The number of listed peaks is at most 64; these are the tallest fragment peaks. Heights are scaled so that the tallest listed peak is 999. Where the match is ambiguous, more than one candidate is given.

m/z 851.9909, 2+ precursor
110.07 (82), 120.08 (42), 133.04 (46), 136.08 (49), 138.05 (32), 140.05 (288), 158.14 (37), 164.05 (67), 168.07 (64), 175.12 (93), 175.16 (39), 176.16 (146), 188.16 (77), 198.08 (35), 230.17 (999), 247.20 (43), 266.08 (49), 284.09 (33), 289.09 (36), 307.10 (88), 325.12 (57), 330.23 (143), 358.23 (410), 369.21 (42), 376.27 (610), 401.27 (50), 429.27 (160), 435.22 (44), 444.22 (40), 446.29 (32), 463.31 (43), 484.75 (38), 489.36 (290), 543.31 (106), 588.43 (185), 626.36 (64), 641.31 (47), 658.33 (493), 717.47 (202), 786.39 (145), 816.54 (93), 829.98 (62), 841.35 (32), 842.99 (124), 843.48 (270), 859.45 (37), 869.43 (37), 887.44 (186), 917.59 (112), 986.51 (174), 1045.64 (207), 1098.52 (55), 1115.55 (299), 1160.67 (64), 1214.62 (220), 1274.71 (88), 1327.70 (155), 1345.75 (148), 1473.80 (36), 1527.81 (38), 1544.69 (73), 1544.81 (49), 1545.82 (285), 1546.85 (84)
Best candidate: (tmt)-QANDQTVEVIK(tmt) - confident, 99%
Precursor error: +0.3 ppm
Share of listed intensity explained: 72%
Cleavages seen: 10 of 10
Observed mass: 1701.967 Da
Assigned peaks: 376.27 is y1 +K(tmt), 489.36 is y2 +I, 588.43 is y3 +V, 717.47 is y4 +E, 816.54 is y5 +V, 917.59 is y6 +T, 1045.64 is y7 +Q, 1160.67 is y8 +D, 1274.71 is y9 +N, 1345.75 is y10 +A, 358.23 is b1 +(tmt)-Q, 429.27 is b2 +A, 543.31 is b3 +N, 658.33 is b4 +D, 786.39 is b5 +Q, 887.44 is b6 +T, 986.51 is b7 +V, 1115.55 is b8 +E, 1214.62 is b9 +V, 1327.70 is b10 +I, 641.31 is b4-NH3, 869.43 is b6-H2O, 1098.52 is b8-NH3, 330.23 is a1, 401.27 is a2, 859.45 is a6, 842.99 is precursor-H2O++, 843.48 is precursor-NH3++, 230.17 is tag ion

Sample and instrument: Species: Nematostella vectensis. Protein digestion was performed with trypsin. Measured on Q Exactive.